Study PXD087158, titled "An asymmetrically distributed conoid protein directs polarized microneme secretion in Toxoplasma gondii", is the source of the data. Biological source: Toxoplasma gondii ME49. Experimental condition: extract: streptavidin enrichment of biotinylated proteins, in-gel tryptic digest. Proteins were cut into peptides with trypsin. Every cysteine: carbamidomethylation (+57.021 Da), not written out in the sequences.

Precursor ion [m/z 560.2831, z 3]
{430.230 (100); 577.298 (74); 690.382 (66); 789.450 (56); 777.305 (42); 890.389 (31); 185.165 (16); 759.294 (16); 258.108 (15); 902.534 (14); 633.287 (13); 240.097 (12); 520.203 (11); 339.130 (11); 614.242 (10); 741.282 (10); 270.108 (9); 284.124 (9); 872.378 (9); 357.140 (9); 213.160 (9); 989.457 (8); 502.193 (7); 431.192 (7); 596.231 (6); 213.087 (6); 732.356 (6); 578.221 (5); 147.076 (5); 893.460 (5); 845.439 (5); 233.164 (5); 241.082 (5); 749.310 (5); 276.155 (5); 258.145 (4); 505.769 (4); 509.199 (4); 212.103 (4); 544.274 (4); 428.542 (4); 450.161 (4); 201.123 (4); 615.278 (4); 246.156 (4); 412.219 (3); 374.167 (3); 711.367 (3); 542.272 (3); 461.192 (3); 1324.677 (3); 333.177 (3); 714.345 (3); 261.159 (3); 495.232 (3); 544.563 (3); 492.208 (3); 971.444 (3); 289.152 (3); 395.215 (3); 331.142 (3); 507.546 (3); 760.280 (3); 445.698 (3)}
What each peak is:
- 276.155: y2
- 333.177: y3
- 430.230: y4
- 577.298: y5
- 289.152: y5^2
- 690.382: y6
- 789.450: y7
- 902.534: y8
- 1324.677: y12
- 711.367: y13^2
- 258.108: b2
- 614.242: b6
- 777.305: b7
- 890.389: b8
- 989.457: b9
- 258.145: y2-H2O
- 412.219: y4-H2O
- 240.097: b2-H2O
- 241.082: b2-NH3
- 509.199: b5-H2O
- 596.231: b6-H2O
- 759.294: b7-H2O
- 760.280: b7-NH3
- 872.378: b8-H2O
- 971.444: b9-H2O
- 749.310: a7
- 185.165: internal-IV-CO
- 213.087: internal-PD
- 213.160: internal-IV
- 233.164: internal-LF-CO
- 261.159: internal-LF
- 270.108: internal-PDG
- 284.124: internal-PGE
- 357.140: internal-PDGS
- 431.192: internal-FPGE
- 520.203: internal-PDGSY
- 633.287: internal-PDGSYI
Possible sequences:
1) EQPDGSYIVLFPGEK - 0.99
Precursor mass error: +1.5 ppm
Protein's organism: Toxoplasma gondii